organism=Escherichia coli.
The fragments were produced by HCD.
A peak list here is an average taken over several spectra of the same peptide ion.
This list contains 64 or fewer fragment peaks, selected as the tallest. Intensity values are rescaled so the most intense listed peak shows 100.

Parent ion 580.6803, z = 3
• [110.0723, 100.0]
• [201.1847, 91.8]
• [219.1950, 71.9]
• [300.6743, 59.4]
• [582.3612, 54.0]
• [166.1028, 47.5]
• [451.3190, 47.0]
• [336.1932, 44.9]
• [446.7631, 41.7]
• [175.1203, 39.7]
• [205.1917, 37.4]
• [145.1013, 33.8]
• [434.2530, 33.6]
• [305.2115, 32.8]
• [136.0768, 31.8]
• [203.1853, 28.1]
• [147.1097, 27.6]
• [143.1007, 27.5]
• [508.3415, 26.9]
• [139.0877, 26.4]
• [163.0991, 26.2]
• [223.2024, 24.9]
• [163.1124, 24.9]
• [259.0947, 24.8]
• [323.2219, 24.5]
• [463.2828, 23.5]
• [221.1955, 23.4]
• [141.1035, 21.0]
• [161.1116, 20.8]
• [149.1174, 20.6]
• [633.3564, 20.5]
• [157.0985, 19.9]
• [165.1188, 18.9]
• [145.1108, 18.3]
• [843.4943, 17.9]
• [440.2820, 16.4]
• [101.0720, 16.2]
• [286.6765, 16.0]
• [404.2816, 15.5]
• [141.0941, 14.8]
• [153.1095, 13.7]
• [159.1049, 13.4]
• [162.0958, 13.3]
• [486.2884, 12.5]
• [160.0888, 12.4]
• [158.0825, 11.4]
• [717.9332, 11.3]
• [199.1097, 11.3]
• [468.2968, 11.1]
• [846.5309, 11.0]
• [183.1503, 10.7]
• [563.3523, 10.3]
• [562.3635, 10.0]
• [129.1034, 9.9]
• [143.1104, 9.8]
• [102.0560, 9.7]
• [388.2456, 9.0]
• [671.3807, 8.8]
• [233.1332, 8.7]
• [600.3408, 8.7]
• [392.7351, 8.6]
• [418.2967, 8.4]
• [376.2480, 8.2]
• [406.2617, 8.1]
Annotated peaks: 451.3190: y1 +K[+304.2054]; 508.3415: y2 +G; 406.2617: b1 +[+304.2054]-T; 463.2828: b2 +G; 600.3408: b3 +H; 300.6743: b3^2; 671.3807: b4 +A; 336.1932: b4^2; 392.7351: b5^2 +I; 434.2530: b6-H2O^2; 110.0723: immonium H; 136.0768: immonium Y; 305.2115: cleaved tag
Top candidate: [+304.2054]-TGHAITAYLGK[+304.2054]
Conf.: very high
Next best: n/a
Molecular formula: C65[13C]14H130N20[15N]2O21
Calculated mass: 1739.0191 Da
Share of listed intensity explained: 28%
Bond coverage: 7 of 10
Protein's organism: Escherichia coli